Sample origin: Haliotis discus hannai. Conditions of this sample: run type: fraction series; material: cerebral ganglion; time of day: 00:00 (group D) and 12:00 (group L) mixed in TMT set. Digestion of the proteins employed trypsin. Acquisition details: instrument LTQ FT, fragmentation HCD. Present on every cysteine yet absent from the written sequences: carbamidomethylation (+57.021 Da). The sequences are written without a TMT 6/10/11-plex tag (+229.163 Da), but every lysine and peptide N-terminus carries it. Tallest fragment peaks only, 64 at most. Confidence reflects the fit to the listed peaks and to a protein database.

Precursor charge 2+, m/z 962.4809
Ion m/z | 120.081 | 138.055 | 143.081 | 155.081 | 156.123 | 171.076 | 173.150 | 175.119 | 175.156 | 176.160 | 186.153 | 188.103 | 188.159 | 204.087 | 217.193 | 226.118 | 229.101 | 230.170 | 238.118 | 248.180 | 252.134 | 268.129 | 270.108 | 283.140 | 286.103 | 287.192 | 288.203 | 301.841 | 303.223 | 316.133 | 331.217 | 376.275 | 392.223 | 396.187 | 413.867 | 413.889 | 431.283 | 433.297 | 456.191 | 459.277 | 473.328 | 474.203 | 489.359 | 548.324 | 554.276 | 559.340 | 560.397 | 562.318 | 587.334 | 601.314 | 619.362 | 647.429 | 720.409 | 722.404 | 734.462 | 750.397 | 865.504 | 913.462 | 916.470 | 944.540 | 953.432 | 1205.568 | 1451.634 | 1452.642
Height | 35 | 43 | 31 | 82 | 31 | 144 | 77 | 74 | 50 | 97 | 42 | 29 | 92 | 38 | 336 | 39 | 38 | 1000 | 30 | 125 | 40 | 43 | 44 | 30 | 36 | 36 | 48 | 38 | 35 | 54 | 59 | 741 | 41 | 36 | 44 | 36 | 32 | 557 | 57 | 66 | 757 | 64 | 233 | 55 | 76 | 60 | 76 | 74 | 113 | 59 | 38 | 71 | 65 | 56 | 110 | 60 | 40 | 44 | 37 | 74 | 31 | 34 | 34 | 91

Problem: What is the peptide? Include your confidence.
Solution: TQQYYYEMDPK
P(correct): 99%

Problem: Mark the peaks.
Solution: whole tag 230.170; a1 303.223; b1 331.217; y1 376.275; a2 431.283; b2 459.277; y2 473.328; a3 559.340; b3 587.334; a4 722.404; b4 750.397; b5 913.462; b7 1205.568; b9 1451.634

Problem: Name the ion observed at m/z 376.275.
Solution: The peak at m/z 376.275 is assigned to y1, which represents the last residue (K), charge 1+.

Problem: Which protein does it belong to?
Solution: Alpha-1,4 glucan phosphorylase (Pyg, A0A4P2VS78), residues 72 to 82.